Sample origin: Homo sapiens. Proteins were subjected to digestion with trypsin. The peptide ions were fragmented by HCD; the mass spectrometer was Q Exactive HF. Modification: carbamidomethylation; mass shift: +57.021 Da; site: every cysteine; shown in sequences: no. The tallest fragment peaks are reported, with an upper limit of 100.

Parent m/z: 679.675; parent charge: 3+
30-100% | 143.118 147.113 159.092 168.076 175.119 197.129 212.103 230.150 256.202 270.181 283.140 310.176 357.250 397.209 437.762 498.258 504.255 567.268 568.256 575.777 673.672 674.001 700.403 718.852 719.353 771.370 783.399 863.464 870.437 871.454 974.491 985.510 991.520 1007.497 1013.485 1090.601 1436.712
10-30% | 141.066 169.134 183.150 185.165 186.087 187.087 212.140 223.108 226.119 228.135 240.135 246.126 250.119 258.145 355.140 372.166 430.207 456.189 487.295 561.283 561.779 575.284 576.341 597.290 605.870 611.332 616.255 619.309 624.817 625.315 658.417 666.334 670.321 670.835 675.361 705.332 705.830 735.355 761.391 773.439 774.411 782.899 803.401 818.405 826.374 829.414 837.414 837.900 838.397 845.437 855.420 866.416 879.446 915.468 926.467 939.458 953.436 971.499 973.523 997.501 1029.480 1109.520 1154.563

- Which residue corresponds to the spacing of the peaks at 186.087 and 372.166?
  The match is tryptophan (W): gap 186.079, residue mass 186.079.

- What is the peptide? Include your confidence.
  1. QGWTKPNAFHVCITSYK (almost certain)

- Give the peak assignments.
  147.113 is y1+ | 159.092 is imm(W) | 168.076 is b2-H2O+ | 186.087 is b2+ | 283.140 is internal PNA | 310.176 is y2+ | 355.140 is b3-NH3+ | 372.166 is b3+ | 397.209 is y3+ | 430.207 is internal PNAF | 456.189 is b4-NH3+ | 498.258 is y4+ | 504.255 is y8++ | 567.268 is internal PNAFH | 575.284 is b10-H2O++ | 575.777 is b10-NH3++ | 611.332 is y5+ | 624.817 is b11-H2O++ | 625.315 is b11-NH3++ | 666.334 is internal PNAFHV | 670.321 is y11++ | 673.672 is prec-H2O+++ | 674.001 is prec-NH3+++ | 705.332 is b12-NH3++ | 705.830 is b12-NH3++ M+1 | 718.852 is y12++ | 719.353 is y12++ M+1 | 771.370 is y6+ | 782.899 is y13++ | 783.399 is y13++ M+1 | 855.420 is b15-H2O++ | 866.416 is b8-NH3+ | 870.437 is y7+ | 926.467 is y15++ | 1007.497 is y8+ | 1013.485 is b9-NH3+ | 1154.563 is y9+ | 1436.712 is y12+

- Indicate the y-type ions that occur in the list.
  y1, y2, y3, y4, y5, y6, y7, y8, y9, y11, y12, y13 and y15.

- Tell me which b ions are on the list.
  b2 and b3.

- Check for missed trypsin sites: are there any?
  None.

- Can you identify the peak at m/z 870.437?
  Ion y7+ is the peak at m/z 870.437: the last 7 residues (VCITSYK), charge 1+.